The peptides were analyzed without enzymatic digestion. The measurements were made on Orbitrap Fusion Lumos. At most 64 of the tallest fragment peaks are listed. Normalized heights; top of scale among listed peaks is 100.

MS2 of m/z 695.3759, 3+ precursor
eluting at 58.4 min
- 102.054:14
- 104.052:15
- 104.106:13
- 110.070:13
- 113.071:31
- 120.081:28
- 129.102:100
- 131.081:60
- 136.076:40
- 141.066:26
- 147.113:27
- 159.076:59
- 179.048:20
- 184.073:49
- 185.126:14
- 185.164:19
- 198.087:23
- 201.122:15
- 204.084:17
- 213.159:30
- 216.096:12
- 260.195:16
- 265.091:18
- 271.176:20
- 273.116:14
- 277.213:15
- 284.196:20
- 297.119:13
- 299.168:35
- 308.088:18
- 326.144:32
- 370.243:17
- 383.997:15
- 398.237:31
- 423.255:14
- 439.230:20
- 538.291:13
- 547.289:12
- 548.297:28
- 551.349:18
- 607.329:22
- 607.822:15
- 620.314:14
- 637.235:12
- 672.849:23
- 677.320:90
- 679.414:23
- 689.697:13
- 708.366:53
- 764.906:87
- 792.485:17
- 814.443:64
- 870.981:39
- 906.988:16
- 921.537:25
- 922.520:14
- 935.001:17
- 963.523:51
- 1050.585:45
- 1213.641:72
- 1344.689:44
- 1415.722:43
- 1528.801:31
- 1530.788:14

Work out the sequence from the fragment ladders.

Precursor m/z = 695.3759, charge = 3+, neutral mass = 2083.106 Da.

y ladder from the C-terminus, baseline water + proton = 19.018:
y1 147.113: +128.095 = K
y2 260.195: +113.082 = L/I
y3 423.255: +163.060 = Y
y4 551.349: +128.094 = K
y5 679.414: +128.065 = Q
y6 792.485: +113.071 = L/I
y7 921.537: +129.052 = E
y8 1050.585: +129.048 = E
y9 1213.641: +163.056 = Y
y10 1344.689: +131.048 = M
y11 1415.722: +71.033 = A
y12 1528.801: +113.079 = L/I
Subtracting the last y ion from MH+: 555.31 = a stretch that the mass alone does not identify

In the b series, reading runs from the N-terminus and begins at a proton (1.007):
b2 159.076: +158.069 = possibly A + S, or G + T
b3 216.096: +57.020 = G
b4 273.116: +57.020 = G

From b 273.116, y 1528.801 and the neutral mass: 283.20 = a stretch that the mass alone does not identify

Combined: <158.069>GG<283.20>LAMYEELQKYLK. These steps give only the mass of each gap. L = Leu or Ile.

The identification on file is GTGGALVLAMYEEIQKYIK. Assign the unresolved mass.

- GT: calculated 158.069, observed 158.069
- ALV: calculated 283.190, observed 283.20
Whole peptide: calculated 2083.102 Da, measured 2083.106.

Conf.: very high
Peak identities:
102.054 → E immonium
104.052 → M immonium
129.102 → y1-H2O
131.081 → a2
136.076 → Y immonium
141.066 → b2-H2O
147.113 → y1
159.076 → b2
185.126 → AL internal
185.164 → LV-CO internal
198.087 → b3-H2O
213.159 → LV internal
216.096 → b3
260.195 → y2
273.116 → b4
284.196 → ALV internal
299.168 → GGAL internal
326.144 → b5-H2O
370.243 → IQK internal
423.255 → y3
439.230 → b6-H2O
538.291 → b7-H2O
551.349 → y4
607.329 → y9++
672.849 → y10++
679.414 → y5
689.697 → prec-NH3+++
708.366 → y11++
764.906 → y12++
792.485 → y6
814.443 → y13++
870.981 → y14++
921.537 → y7
935.001 → y16++
963.523 → y17++
1050.585 → y8
1213.641 → y9
1344.689 → y10
1415.722 → y11
1528.801 → y12